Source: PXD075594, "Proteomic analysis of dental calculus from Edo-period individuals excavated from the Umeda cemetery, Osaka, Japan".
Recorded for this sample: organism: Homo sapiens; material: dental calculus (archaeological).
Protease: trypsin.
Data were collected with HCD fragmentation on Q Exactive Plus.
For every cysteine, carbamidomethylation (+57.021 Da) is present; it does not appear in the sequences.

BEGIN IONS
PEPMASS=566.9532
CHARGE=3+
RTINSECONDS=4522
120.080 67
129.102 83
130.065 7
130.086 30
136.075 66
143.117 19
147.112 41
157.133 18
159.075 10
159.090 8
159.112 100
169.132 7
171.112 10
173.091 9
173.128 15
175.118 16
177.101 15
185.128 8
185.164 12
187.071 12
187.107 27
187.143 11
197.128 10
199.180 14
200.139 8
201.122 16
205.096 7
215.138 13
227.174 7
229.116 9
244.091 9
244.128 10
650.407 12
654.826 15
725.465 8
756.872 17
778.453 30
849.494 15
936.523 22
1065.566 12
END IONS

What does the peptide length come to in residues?
The peptide is 17 residues long.

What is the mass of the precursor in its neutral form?
1697.838 Da, i.e. (m/z − 1.00728) × 3.

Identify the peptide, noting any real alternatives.
SVGFGGEESAGASFLRK (99%)

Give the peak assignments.
120.080 (Imm-F) | 129.102 (y_1-H2O) | 130.086 (y_1-NH3) | 147.112 (y_1) | 159.075 (SA internal) | 159.112 (a_2) | 177.101 (GF-CO internal) | 187.071 (GE internal) | 187.107 (b_2) | 200.139 (y_3-NH3(2+)) | 205.096 (GF internal) | 244.091 (GGE internal) | 244.128 (b_3) | 654.826 (y_13(2+)) | 756.872 (y_15(2+)) | 778.453 (y_7) | 849.494 (y_8) | 936.523 (y_9) | 1065.566 (y_10)

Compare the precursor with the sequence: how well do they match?
+0.3 ppm, based on a calculated m/z of 566.9530.

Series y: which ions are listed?
y1, y7, y8, y9, y10, y13 and y15.

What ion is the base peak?
The peak at m/z 159.112 is assigned to a_2, which represents the first 2 residues (SV), charge 1+, minus CO.